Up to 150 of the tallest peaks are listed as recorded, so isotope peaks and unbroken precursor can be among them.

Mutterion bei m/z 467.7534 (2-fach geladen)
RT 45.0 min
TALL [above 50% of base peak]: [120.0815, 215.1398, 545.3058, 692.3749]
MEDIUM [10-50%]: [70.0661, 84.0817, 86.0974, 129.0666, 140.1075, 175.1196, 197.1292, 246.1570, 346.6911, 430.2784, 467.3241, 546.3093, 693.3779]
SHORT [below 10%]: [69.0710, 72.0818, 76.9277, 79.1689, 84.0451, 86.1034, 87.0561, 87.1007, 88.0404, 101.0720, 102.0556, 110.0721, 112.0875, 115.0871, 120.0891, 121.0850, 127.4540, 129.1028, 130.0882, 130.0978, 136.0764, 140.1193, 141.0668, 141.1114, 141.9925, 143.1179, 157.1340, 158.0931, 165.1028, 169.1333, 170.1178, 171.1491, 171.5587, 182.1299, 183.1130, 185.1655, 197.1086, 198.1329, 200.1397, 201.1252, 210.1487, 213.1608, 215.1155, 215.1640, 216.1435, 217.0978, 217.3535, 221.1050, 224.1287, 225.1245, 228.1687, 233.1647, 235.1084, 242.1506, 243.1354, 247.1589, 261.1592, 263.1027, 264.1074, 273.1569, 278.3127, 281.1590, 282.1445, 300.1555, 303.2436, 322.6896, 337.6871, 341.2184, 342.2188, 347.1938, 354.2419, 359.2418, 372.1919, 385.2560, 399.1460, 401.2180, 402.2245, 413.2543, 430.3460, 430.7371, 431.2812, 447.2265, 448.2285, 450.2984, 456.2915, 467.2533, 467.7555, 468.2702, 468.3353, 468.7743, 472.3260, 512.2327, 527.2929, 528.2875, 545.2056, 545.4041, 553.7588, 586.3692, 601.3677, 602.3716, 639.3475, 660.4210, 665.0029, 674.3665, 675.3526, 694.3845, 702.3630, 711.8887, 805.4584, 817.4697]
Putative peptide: EIFDK(prop)AR
Chance of being right: 0.90
PTMs: propionylation on K5
Molecular formula: C42H67N11O13
Explained intensity: 69%
Protein: Transitional endoplasmic reticulum ATPase (VCP, P55072)
Measured neutral mass: 933.492 Da
Annotation: 84.0451 [immonium E-H2O]; 86.0974 [immonium L/I]; 87.1007 [immonium L/I isotope]; 88.0404 [immonium D]; 102.0556 [a1]; 112.0875 [immonium R-NH3]; 120.0815 [immonium F]; 121.0850 [immonium F isotope]; 158.0931 [y1-NH3]; 175.1196 [y1]; 215.1398 [a2]; 216.1435 [a2 isotope]; 225.1245 [b2-H2O]; 233.1647 [int IF-CO]; 235.1084 [int FD-CO]; 243.1354 [b2]; 246.1570 [y2]; 247.1589 [y2 isotope]; 261.1592 [int IF]; 263.1027 [int FD]; 264.1074 [int FD isotope]; 273.1569 [y4++]; 300.1555 [int DK(prop)]; 337.6871 [y5-H2O++]; 346.6911 [y5++]; 347.1938 [y5++ isotope]; 372.1919 [b3-H2O]; 413.2543 [y3-NH3]; 430.2784 [y3]; 431.2812 [y3 isotope]; 447.2265 [int FDK(prop)]; 448.2285 [int FDK(prop) isotope]; 467.7555 [precursor++]; 527.2929 [y4-H2O]; 545.3058 [y4]; 546.3093 [y4 isotope]; 674.3665 [y5-H2O]; 675.3526 [y5-NH3]; 692.3749 [y5]; 693.3779 [y5 isotope]; 694.3845 [y5 2nd isotope]; 805.4584 [y6]

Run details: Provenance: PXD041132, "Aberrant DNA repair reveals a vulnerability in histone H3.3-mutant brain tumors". The sample was sourced from Homo sapiens. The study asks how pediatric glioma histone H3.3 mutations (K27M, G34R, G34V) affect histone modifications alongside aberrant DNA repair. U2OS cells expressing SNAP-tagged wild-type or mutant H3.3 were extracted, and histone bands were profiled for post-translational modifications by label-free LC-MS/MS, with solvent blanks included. Recorded for this sample: strain: U2OS; material: cells (histone gel bands from total extract). Protease for the digest: trypsin. Fragmentation: HCD; instrument: Q Exactive HF.